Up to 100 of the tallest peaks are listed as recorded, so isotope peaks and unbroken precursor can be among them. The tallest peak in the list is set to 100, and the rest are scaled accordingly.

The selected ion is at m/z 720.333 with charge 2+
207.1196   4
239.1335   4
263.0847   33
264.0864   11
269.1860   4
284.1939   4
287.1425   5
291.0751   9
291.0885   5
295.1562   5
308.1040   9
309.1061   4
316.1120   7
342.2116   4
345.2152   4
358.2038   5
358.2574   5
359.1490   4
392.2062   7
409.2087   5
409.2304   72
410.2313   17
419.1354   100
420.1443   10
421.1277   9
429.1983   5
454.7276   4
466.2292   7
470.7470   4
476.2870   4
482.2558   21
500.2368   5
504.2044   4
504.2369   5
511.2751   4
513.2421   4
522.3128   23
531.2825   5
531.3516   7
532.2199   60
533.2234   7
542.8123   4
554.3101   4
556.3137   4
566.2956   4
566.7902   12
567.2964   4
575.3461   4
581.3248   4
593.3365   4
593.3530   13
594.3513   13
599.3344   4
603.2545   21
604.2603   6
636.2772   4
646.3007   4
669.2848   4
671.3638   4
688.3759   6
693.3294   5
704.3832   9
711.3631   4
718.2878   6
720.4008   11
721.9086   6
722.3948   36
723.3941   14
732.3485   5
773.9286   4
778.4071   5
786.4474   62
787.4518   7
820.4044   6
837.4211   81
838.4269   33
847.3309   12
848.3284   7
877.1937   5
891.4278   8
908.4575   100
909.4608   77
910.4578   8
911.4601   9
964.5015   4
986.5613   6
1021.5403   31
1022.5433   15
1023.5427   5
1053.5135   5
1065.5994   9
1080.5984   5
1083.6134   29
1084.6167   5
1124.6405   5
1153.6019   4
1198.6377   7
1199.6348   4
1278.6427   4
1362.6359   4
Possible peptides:
1. C(cam)FQ(-nh3)LADEALPHR, probability 75%
2. none of these, probability 25%
Interpreted peaks: 409.2304 -> y3, 522.3128 -> y4, 593.3530 -> y5, 722.3948 -> y6, 837.4211 -> y7, 908.4575 -> y8, 454.7276 -> y8 2+, 1021.5403 -> y9, 511.2751 -> y9 2+, 566.7902 -> y10 2+, 308.1040 -> b2, 419.1354 -> b3, 532.2199 -> b4, 603.2545 -> b5, 718.2878 -> b6, 847.3309 -> b7, 295.1562 -> y2-NH3, 392.2062 -> y3-NH3, 704.3832 -> y6-H2O, 820.4044 -> y7-NH3, 891.4278 -> y8-NH3, 316.1120 -> int(ADE), 429.1983 -> int(LADE), 309.1061 -> b2 M+1, 410.2313 -> y3 M+1, 533.2234 -> b4 M+1, 567.2964 -> y10 2+ M+1, 604.2603 -> b5 M+1, 723.3941 -> y6 M+1, 838.4269 -> y7 M+1, 848.3284 -> b7 M+1, 909.4608 -> y8 M+1, 910.4578 -> y8 M+2, 911.4601 -> y8 M+3, 1022.5433 -> y9 M+1, 1023.5427 -> y9 M+2

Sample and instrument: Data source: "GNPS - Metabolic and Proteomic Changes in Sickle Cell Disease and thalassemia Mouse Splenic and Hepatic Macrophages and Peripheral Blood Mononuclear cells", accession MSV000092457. Organism of origin: Mus musculus. Sample details: material: spleen macrophages; health: beta-thalassemia; genotype: Hbbth3/+ (heterozygous beta1/beta2 globin deletion). Digestion protease: trypsin. Instrument for these spectra: timsTOF Pro 2.